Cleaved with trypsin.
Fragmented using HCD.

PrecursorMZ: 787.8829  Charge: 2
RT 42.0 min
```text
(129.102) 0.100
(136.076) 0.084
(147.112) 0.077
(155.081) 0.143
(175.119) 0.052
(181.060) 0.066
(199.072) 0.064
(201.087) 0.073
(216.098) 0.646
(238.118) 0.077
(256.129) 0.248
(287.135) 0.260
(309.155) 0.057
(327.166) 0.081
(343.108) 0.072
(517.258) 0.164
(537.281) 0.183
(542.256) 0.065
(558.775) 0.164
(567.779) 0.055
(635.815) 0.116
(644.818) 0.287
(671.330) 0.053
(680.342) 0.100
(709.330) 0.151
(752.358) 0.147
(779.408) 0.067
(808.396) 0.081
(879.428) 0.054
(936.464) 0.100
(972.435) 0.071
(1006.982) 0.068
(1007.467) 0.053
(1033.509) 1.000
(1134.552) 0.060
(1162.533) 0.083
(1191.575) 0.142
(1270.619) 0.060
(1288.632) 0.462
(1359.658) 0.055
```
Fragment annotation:
  147.112 y1+ +K
  537.281 y4+ +FGW
  709.330 y6+ +GD
  808.396 y7+ +V
  879.428 y8+ +A
  936.464 y9+ +G
  1033.509 y10+ +P
  517.258 y10++
  1134.552 y11+ +T
  567.779 y11++
  1191.575 y12+ +G
  1288.632 y13+ +P
  644.818 y13++
  1359.658 y14+ +A
  680.342 y14++
  216.098 b2+ +SQ
  287.135 b3+ +A
  542.256 b6+ +PGT
  129.102 y1-H2O+
  558.775 y11-H2O++
  1270.619 y13-H2O+
  635.815 y13-H2O++
  671.330 y14-H2O++
  199.072 b2-NH3+
  155.081 int PG
  238.118 int PGT-H2O
  256.129 int PGT
  327.166 int APGT
Best match: SQAPGTPGAVGDFGWK [almost certain]
PTMs: none
Error: -0.8 ppm
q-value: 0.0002